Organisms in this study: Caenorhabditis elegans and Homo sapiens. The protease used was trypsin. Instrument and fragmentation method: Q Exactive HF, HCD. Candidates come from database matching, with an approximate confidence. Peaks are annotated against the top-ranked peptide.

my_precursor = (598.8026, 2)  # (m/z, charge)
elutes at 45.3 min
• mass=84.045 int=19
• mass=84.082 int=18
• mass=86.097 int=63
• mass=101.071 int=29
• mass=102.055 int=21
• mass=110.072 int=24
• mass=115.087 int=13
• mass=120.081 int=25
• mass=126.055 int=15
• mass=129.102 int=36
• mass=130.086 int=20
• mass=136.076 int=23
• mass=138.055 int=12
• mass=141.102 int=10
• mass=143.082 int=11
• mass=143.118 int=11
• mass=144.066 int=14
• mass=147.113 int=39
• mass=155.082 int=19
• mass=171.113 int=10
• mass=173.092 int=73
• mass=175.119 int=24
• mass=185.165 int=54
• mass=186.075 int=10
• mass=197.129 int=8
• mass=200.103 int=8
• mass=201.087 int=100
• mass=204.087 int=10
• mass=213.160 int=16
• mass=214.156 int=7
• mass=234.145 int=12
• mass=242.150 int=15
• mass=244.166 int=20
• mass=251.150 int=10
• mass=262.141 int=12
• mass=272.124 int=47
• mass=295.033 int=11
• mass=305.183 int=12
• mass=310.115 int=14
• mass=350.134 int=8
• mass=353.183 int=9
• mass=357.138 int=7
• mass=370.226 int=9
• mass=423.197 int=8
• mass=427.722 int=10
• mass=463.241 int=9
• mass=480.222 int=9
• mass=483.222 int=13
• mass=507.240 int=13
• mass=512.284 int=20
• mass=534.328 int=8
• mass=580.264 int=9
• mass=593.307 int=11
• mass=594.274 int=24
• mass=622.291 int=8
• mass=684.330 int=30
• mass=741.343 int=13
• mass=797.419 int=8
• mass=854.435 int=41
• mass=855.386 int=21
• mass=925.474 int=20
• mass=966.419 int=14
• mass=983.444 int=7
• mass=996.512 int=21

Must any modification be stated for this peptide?
Nope.

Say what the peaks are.
y1 +K (147.113); y2 +D (262.141); y4 +HI (512.284); y6 +GD (684.330); y7 +L (797.419); y8 +G (854.435); y8^2 (427.722); y9 +A (925.474); y9^2 (463.241); y10 +A (996.512); b2 +AE (201.087); b3 +A (272.124); y1-18 (129.102); y1-17 (130.086); a2 (173.092); int AA-28 (115.087); int AA (143.082); int GL-28 (143.118); int GL (171.113); int AAG (200.103); int AGL (242.150); int HI (251.150); int GDH (310.115); int LGDH (423.197); imm. E-18 (84.045); imm. K-17 (84.082); imm. L/I (86.097); imm. E (102.055); imm. H (110.072)

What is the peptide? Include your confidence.
AEAAGLGDHIDK (confidence 99%)

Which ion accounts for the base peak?
The signal at m/z 201.087 corresponds to b2, namely the first 2 residues (AE), charge 1+.

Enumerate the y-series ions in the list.
y1, y2, y4, y6, y7, y8, y9 and y10.